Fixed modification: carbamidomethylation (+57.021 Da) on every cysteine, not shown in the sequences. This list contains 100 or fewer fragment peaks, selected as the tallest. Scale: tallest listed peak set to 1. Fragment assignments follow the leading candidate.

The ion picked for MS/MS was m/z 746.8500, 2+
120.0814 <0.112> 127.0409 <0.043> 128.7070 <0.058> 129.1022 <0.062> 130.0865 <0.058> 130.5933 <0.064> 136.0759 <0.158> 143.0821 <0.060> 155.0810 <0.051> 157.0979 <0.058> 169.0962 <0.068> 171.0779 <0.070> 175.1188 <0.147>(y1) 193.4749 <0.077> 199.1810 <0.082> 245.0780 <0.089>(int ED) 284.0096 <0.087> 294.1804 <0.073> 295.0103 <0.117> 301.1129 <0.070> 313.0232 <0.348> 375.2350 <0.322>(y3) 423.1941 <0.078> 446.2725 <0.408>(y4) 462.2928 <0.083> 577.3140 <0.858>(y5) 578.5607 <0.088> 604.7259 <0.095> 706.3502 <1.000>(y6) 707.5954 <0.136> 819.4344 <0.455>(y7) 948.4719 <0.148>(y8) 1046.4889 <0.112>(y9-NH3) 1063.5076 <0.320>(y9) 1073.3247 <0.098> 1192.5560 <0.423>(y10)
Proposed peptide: NSVEDELEMATVR
Conf.: 99%
Could also be: none
Mods: none
Elemental formula: C60H101N17O25S
Monoisotopic mass: 1491.6875 Da
Species: Homo sapiens

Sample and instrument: Source organism: Homo sapiens. How were the ions fragmented? By HCD.